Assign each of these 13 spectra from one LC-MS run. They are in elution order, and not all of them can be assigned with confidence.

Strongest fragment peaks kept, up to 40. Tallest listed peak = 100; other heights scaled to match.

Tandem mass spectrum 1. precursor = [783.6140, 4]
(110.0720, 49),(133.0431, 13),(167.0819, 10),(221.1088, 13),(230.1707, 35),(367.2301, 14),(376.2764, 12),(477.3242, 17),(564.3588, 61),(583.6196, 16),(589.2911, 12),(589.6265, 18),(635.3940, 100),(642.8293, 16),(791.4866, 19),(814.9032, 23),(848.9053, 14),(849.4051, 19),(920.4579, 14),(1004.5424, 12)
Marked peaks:
ion	m/z
y1 +K(+229.16)	376.2764
y2 +T	477.3242
y3 +S	564.3588
y4 +A	635.3940
y6 +GV	791.4866
b1 +(+229.16)-H	367.2301
b15-H3PO4²⁺	848.9053
immonium H	110.0720
immonium C(cam)	133.0431
intact tag	230.1707
b15-H3PO4²⁺ 13C	849.4051
Suggested sequence: (+229.16)-HGPS(+79.97)SSHIHNTGADSPSC(+57.02)SN(+0.98)GVASTK(+229.16), tentative or (+229.16)-HGPSSSHIHNTGADS(+79.97)PSC(+57.02)SNGVASTK(+229.16) as its M+1 isotope, speculative or (+229.16)-HGPSSS(+79.97)HIHNTGADSPSC(+57.02)SNGVASTK(+229.16) as its M+1 isotope, speculative or (+229.16)-HGPSS(+79.97)SHIHNTGADSPSC(+57.02)SNGVASTK(+229.16) as its M+1 isotope, speculative
Measured neutral mass: 3130.427 Da

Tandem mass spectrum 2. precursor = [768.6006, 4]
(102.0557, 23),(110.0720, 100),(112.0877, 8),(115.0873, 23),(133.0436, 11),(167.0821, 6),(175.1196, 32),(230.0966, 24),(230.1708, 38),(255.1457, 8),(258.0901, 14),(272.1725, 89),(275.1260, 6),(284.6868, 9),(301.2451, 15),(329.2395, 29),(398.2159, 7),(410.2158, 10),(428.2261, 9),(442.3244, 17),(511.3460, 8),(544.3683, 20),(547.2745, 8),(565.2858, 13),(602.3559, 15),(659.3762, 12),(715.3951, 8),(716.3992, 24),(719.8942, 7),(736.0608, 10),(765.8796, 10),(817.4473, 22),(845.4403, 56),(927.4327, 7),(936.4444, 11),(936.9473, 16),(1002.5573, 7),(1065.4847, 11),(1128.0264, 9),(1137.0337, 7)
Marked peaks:
ion	m/z
y1 +R	175.1196
y2 +P	272.1725
b1 +(+229.16)-V	329.2395
b2 +L	442.3244
b3 +C(+57.02)	602.3559
b4 +G	659.3762
b5 +G	716.3992
b6 +E	845.4403
y2-NH3	255.1457
y4-H3PO4	428.2261
y5-H3PO4	565.2858
y15-H3PO4²⁺	765.8796
y18-H3PO4²⁺	936.4444
b20-NH3²⁺	1128.0264
a1	301.2451
a6	817.4473
int. PC(+57.02)-CO	230.0966
int. PC(+57.02)	258.0901
int. HH	275.1260
int. GRSP	398.2159
immonium E	102.0557
immonium H	110.0720
immonium R-NH3	112.0877
immonium C(cam)	133.0436
intact tag	230.1708
y18-H3PO4²⁺ 13C	936.9473
Suggested sequence: (+229.16)-VLC(+57.02)GGEPC(+57.02)PEN(+0.98)GRSPGSVSTHHS(+79.97)SPR, tentative or (+229.16)-VLC(+57.02)GGEPC(+57.02)PENGRSPGSVSTHHSS(+79.97)PR as its M+1 isotope, tentative
Measured neutral mass: 3070.373 Da

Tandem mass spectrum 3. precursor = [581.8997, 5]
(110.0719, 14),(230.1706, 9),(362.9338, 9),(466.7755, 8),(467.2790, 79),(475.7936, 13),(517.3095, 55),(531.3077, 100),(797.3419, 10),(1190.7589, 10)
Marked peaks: -
Suggested sequence: no reliable match
Measured neutral mass: 2904.462 Da

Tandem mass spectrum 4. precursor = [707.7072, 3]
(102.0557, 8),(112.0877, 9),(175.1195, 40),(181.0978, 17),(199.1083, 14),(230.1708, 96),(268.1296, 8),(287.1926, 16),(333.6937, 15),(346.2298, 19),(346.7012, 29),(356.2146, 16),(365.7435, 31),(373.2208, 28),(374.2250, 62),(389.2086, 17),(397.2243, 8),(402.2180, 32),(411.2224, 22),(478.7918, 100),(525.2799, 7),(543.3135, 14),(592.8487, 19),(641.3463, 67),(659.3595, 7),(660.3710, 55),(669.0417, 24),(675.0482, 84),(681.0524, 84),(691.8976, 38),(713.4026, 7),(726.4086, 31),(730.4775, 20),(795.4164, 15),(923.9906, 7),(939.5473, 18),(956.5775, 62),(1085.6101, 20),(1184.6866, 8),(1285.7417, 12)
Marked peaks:
ion	m/z
y1 +R	175.1195
y3 +PT	373.2208
y4 +K(+229.16)	730.4775
y4²⁺	365.7435
y6 +PE	956.5775
y6²⁺	478.7918
y7 +E	1085.6101
y7²⁺	543.3135
y8 +V	1184.6866
y8²⁺	592.8487
y9 +T	1285.7417
y10²⁺ +P	691.8976
b1 +(+229.16)-G	287.1926
b2 +S	374.2250
y6-NH3	939.5473
y11-H3PO4²⁺	726.4086
b2-H2O	356.2146
b5-H3PO4	641.3463
a2	346.2298
precursor-H3PO4³⁺	675.0482
int. PT-H2O	181.0978
int. PT	199.1083
int. EPEK(+229.16)	713.4026
immonium E	102.0557
immonium R-NH3	112.0877
intact tag	230.1708
Suggested sequence: (+229.16)-GSPTS(+79.97)PTVEPEK(+229.16)PTR, good
Molecular formula: C83[13C]8H152N21[15N]2O32P; Monoisotopic mass: 2120.0920 Da; Precursor mass error: +3.6 ppm; Bond coverage: 10 of 14; Protein: (E3-independent) E2 ubiquitin-conjugating enzyme UBE2O (Ube2o, Q6ZPJ3); Protein's organism: Mus musculus; Measured neutral mass: 2120.100 Da; Termini: one end was not made by the enzyme; Stretches of unproven order: P3-S5, P10-E11, P13-T14

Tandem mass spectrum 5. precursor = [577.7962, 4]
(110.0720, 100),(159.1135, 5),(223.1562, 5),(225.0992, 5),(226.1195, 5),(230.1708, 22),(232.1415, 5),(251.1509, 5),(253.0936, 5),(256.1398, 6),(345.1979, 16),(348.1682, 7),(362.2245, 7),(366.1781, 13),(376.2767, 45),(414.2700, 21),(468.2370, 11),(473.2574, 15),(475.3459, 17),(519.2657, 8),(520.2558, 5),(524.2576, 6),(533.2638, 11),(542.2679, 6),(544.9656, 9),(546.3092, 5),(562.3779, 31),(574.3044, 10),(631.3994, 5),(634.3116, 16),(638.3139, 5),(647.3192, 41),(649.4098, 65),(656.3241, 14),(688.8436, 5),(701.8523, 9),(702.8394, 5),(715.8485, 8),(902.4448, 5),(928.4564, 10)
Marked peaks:
ion	m/z
y1 +K(+229.16)	376.2767
y2 +V	475.3459
y3 +S	562.3779
y4 +S	649.4098
b1 +(+229.16)-D	345.1979
b2 +Q	473.2574
b3 +T	574.3044
y4-H2O	631.3994
b8-H3PO4²⁺	542.2679
b10-H3PO4²⁺	656.3241
a3	546.3092
int. HI-CO	223.1562
int. N(+0.98)H-CO	225.0992
int. HI	251.1509
int. N(+0.98)H	253.0936
int. HIN(+0.98)	366.1781
immonium H	110.0720
intact tag	230.1708
Suggested sequence: (+229.16)-DQTTS(+79.97)TTHIN(+0.98)HISSVK(+229.16), fair
Measured neutral mass: 2307.156 Da

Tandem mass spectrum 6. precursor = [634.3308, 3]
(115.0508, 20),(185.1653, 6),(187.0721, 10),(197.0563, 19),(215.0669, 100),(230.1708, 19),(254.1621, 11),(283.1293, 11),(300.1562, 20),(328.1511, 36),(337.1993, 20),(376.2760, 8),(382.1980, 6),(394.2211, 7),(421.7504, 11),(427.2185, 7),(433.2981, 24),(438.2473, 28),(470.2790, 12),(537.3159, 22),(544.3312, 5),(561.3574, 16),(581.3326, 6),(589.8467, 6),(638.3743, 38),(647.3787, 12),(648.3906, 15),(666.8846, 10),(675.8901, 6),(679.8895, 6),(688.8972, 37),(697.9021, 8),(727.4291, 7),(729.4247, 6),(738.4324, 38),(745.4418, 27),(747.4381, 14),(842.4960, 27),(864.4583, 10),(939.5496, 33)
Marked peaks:
ion	m/z
y1 +K(+229.16)	376.2760
y2 +G	433.2981
y4 +GA	561.3574
y5 +S	648.3906
y6 +P	745.4418
y7 +P	842.4960
y7²⁺	421.7504
y8 +P	939.5496
y8²⁺	470.2790
y4-NH3	544.3312
y6-H2O	727.4291
intact tag	230.1708
Suggested sequence: (+229.16)-SPAAT(+79.97)QPPPPSGAGK(+229.16), fair or (+229.16)-S(+79.97)PAATQPPPPSGAGK(+229.16), speculative
Too few site-determining ions to place the modification firmly.
Protein: Striated muscle-specific serine/threonine-protein kinase (Speg, Q62407); Protein's organism: Mus musculus; Measured neutral mass: 1899.971 Da

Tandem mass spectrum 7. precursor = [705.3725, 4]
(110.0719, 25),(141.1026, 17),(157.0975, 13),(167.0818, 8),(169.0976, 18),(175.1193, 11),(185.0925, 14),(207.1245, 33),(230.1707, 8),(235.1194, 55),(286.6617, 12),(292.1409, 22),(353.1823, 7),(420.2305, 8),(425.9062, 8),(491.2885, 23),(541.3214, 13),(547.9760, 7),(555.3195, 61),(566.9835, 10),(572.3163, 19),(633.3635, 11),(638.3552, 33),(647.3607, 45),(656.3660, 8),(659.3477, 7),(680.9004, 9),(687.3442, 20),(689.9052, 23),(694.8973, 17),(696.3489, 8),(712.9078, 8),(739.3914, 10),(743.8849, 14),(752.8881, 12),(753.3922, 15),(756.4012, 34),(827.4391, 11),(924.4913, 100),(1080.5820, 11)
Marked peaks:
ion	m/z
y1 +R	175.1193
y6	572.3163
y6²⁺	286.6617
y7 +S	659.3477
y8 +P	756.4012
y9 +A	827.4391
y10 +P	924.4913
y12 +GV	1080.5820
b11²⁺	696.3489
b12²⁺ +L	752.8881
b8-H3PO4²⁺	491.2885
b9-H3PO4²⁺	555.3195
b11-H3PO4²⁺	647.3607
b11-H2O²⁺	687.3442
b12-H2O²⁺	743.8849
int. PA-CO	141.1026
int. GV	157.0975
int. PS-H2O	167.0818
int. PA	169.0976
int. PS	185.0925
int. PH-CO	207.1245
int. PH	235.1194
int. PHG	292.1409
int. PAPS	353.1823
immonium H	110.0719
intact tag	230.1707
b12²⁺ 13C	753.3922
Suggested sequence: (+229.16)-ASRPLSAS(+79.97)QPSLPHGVPAPSPAASAR, speculative or (+229.16)-AS(+79.97)RPLSASQPSLPHGVPAPSPAASAR, speculative or (+229.16)-ASRPLS(+79.97)ASQPSLPHGVPAPSPAASAR, speculative
Too few site-determining ions to place the modification firmly.
Protein: Potassium/sodium hyperpolarization-activated cyclic nucleotide-gated channel 2 (Hcn2, O88703); Protein's organism: Mus musculus; Measured neutral mass: 2817.461 Da

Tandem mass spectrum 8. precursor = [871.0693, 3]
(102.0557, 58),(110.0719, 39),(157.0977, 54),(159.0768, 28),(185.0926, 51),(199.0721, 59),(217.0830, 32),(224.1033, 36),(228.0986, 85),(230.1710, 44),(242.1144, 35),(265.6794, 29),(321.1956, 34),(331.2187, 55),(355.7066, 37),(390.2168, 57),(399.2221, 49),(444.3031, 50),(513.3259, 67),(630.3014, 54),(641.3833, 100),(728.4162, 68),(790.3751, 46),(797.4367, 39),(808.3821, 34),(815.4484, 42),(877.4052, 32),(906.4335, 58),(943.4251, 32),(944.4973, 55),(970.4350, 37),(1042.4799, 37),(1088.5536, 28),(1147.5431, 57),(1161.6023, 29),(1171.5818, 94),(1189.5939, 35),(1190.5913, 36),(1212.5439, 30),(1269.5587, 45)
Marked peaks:
ion	m/z
y9	970.4350
b1 +(+229.16)-T	331.2187
b2 +L	444.3031
b7	1042.4799
y9-CH4SO	906.4335
y12-CH4SO	1147.5431
b3-H3PO4	513.3259
b4-H3PO4	641.3833
b5-H3PO4	728.4162
b5-H2O	808.3821
b6-H3PO4	815.4484
b7-H3PO4	944.4973
b9-H3PO4	1088.5536
b10-H3PO4	1189.5939
b10-H2O	1269.5587
int. PSG-H2O	224.1033
int. PSG	242.1144
int. TLPS	399.2221
immonium E	102.0557
immonium H	110.0719
intact tag	230.1710
b10-H3PO4 13C	1190.5913
Suggested sequence: (+229.16)-TLS(+79.97)QSSESGTLPSGPPGHTM(+15.99)EVS, good
Molecular formula: C102[13C]4H173N27[15N]O44PS; Monoisotopic mass: 2610.1723 Da; Precursor mass error: +5.3 ppm; Bond coverage: 4 of 22; Protein: Protein NDRG2 (Ndrg2, Q9QYG0); Protein's organism: Mus musculus; Measured neutral mass: 2610.186 Da; Termini: one end was not made by the enzyme; Stretches of unproven order: S3-E7, S8-G14, P15-S23

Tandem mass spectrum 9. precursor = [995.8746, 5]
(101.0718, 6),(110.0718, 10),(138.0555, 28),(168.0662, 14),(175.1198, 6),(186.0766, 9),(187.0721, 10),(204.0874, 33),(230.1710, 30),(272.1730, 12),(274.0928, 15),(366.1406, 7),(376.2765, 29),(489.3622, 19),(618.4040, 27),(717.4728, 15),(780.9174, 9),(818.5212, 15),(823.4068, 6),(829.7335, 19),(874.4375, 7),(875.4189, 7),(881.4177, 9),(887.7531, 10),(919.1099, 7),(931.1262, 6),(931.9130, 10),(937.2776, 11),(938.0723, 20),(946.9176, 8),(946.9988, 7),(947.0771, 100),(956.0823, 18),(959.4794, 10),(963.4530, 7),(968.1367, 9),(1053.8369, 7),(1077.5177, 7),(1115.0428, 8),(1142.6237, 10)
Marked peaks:
ion	m/z
y1 +K(+229.16)	376.2765
y2 +L	489.3622
y3 +E	618.4040
y4 +V	717.4728
y5 +T	818.5212
b10²⁺	780.9174
b13²⁺ +NQD	959.4794
b16²⁺ +SSH	1115.0428
immonium Q	101.0718
immonium H	110.0718
intact tag	230.1710
Suggested sequence: (+229.16)-EQSTEVK(+229.16)GQDNQDSSHQESSLQQEAGEDSVS(+79.97)SGETVELK(+229.16) as its M+1 isotope, speculative or (+229.16)-EQSTEVK(+229.16)GQDNQDSSHQESSLQQEAGEDSVSS(+79.97)GETVELK(+229.16) as its M+1 isotope, speculative or (+229.16)-EQSTEVK(+229.16)GQDNQDSSHQESSLQQEAGEDS(+79.97)VSSGETVELK(+229.16) as its M+1 isotope, speculative or (+229.16)-EQSTEVK(+229.16)GQDNQDSSHQESS(+79.97)LQQEAGEDSVSSGETVELK(+229.16) as its M+1 isotope, speculative
Too few site-determining ions to place the modification firmly.
Measured neutral mass: 4974.337 Da (M+1 peak)

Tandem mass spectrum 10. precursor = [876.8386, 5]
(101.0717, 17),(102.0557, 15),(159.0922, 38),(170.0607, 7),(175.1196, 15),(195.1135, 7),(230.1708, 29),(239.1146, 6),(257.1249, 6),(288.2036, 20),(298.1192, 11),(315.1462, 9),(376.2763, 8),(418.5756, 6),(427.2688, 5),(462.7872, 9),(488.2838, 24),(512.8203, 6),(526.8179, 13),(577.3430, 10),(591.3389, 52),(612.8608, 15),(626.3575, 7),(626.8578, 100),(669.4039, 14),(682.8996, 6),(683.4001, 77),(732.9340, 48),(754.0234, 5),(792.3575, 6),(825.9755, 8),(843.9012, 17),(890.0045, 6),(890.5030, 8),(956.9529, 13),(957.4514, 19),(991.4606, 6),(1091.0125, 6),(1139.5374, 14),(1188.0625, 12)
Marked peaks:
ion	m/z
y1 +R	175.1196
y2 +L	288.2036
y4 +AE	488.2838
y14²⁺	843.9012
y16²⁺ +PE	956.9529
y20³⁺	792.3575
b3²⁺ +(+229.16)-K(+229.16)EH	427.2688
b4²⁺ +A	462.7872
b5²⁺ +Q	526.8179
b6²⁺ +E	591.3389
b7²⁺ +A	626.8578
b8²⁺ +I	683.4001
b9²⁺ +V	732.9340
b10²⁺ +W	825.9755
b11²⁺ +Q	890.0045
y17-H3PO4²⁺	991.4606
int. PP	195.1135
int. QQ	257.1249
int. WQ	315.1462
immonium Q	101.0717
immonium E	102.0557
immonium W	159.0922
intact tag	230.1708
b11²⁺ 13C	890.5030
y16²⁺ 13C	957.4514
Suggested sequence: (+229.16)-K(+229.16)EHAQEAIVWQQPPPTS(+79.97)PEPLEDEDRQTDAELR as its M+2 isotope, good
Molecular formula: C181[13C]8H296N49[15N]2O66P; Monoisotopic mass: 4377.1320 Da; Bond coverage: 15 of 32; Measured neutral mass: 4379.157 Da (M+2 peak); Stretches of unproven order: K1-H3, Q12-P13, P14-S17, P18-E19, P20-D29, A30-E31

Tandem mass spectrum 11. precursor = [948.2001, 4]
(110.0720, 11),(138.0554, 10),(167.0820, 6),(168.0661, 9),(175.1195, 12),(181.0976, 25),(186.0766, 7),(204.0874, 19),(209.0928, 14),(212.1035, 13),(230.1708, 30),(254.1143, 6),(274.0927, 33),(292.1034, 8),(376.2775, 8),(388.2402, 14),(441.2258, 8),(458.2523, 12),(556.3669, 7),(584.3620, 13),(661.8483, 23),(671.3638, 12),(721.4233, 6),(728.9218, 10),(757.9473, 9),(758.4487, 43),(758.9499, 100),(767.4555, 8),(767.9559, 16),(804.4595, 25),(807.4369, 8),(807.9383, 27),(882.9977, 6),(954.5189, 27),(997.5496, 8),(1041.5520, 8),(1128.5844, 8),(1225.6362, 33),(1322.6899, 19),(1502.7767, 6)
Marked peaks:
ion	m/z
y1 +R	175.1195
y3 +PW	458.2523
y6 +GGV	671.3638
y9 +PSV	954.5189
y10 +S	1041.5520
y11 +S	1128.5844
y12 +P	1225.6362
y13 +P	1322.6899
y13²⁺	661.8483
b2 +(+229.16)-GT	388.2402
b4 +PV	584.3620
b5 +H	721.4233
y3-NH3	441.2258
y15-H3PO4	1502.7767
b6-H3PO4	804.4595
a4	556.3669
immonium H	110.0720
intact tag	230.1708
Suggested sequence: (+229.16)-GTPVHT(+79.97)PK(+229.16)ES(+79.97)PAGTPNPT(+79.97)PPSSPSVGGVPWR, tentative or (+229.16)-GTPVHT(+79.97)PK(+229.16)ESPAGT(+79.97)PNPT(+79.97)PPSSPSVGGVPWR, speculative or (+229.16)-GTPVHTPK(+229.16)ES(+79.97)PAGT(+79.97)PNPT(+79.97)PPSSPSVGGVPWR, speculative or (+229.16)-GTPVHT(+79.97)PK(+229.16)ES(+79.97)PAGT(+79.97)PNPTPPSSPSVGGVPWR, speculative
Too few site-determining ions to place the modification firmly.
Protein: Serine/threonine-protein kinase BRSK2 (Brsk2, Q69Z98); Protein's organism: Mus musculus; Measured neutral mass: 3788.771 Da

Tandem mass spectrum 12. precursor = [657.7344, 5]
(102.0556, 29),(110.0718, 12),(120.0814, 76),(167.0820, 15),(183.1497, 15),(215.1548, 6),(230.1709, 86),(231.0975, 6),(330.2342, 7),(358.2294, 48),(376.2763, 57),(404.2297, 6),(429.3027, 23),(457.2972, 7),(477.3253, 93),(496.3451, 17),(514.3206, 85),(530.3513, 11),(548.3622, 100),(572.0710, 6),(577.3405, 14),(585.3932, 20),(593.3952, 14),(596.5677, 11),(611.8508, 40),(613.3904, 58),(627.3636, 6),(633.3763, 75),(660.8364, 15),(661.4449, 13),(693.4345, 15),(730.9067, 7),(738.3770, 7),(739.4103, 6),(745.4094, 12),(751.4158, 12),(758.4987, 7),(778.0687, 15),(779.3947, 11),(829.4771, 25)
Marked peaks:
ion	m/z
y1 +K(+229.16)	376.2763
y2 +T	477.3253
y3 +A	548.3622
y4 +L	661.4449
y5 +P	758.4987
b1 +(+229.16)-Q	358.2294
b2 +V	457.2972
b3 +G	514.3206
b4 +V	613.3904
y3-H2O	530.3513
b6-H3PO4	829.4771
b9-H3PO4²⁺	577.3405
b10-H3PO4²⁺	660.8364
a1	330.2342
a2	429.3027
a4	585.3932
int. TE	231.0975
immonium E	102.0556
immonium F	120.0814
intact tag	230.1709
Suggested sequence: (+229.16)-QVGVFS(+79.97)PARS(+79.97)PGTEEAK(+229.16)S(+79.97)PLATK(+229.16), fair or (+229.16)-QVGVFS(+79.97)PARS(+79.97)PGT(+79.97)EEAK(+229.16)SPLATK(+229.16), speculative
Too few site-determining ions to place the modification firmly.
Protein: [F-actin]-monooxygenase MICAL3 (Mical3, Q8CJ19); Protein's organism: Mus musculus; Measured neutral mass: 3283.636 Da

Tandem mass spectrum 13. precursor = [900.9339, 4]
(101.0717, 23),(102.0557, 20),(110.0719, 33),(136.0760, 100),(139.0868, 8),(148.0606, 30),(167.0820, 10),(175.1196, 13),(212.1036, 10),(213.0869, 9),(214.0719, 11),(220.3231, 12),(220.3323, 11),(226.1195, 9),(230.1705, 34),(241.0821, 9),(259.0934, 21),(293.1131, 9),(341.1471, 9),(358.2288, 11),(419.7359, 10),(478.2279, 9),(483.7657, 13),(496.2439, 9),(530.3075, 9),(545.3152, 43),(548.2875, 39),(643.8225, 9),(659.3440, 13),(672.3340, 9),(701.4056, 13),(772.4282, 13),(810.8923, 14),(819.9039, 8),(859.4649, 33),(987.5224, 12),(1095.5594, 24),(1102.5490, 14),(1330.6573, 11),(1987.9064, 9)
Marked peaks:
ion	m/z
y1 +R	175.1196
y4 +QLN	530.3075
y5 +E	659.3440
y6 +I	772.4282
y7 +S	859.4649
y8 +Q	987.5224
y9 +D	1102.5490
y11 +DI	1330.6573
b14-H3PO4²⁺	810.8923
int. EPN	341.1471
immonium Q	101.0717
immonium E	102.0557
immonium H	110.0719
intact tag	230.1705
Suggested sequence: (+229.16)-VT(+79.97)N(+0.98)GVHQEPNTGSSPGSPTLDIDQSIEQLNR, tentative or (+229.16)-VT(+79.97)NGVHQEPN(+0.98)TGSSPGSPTLDIDQSIEQLNR, speculative or (+229.16)-VTNGVHQEPNTGSS(+79.97)PGSPTLDIDQSIEQLNR as its M+1 isotope, speculative or (+229.16)-VTNGVHQEPNTGSSPGS(+79.97)PTLDIDQSIEQLNR as its M+1 isotope, speculative
Measured neutral mass: 3599.706 Da

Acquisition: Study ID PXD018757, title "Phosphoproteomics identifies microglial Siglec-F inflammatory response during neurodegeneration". The material is from Mus musculus. Sample conditions: method: TMT labelled, phosphopeptide enrichment, LC-MS/MS. Proteolysis: trypsin. Fragmentation mode: HCD.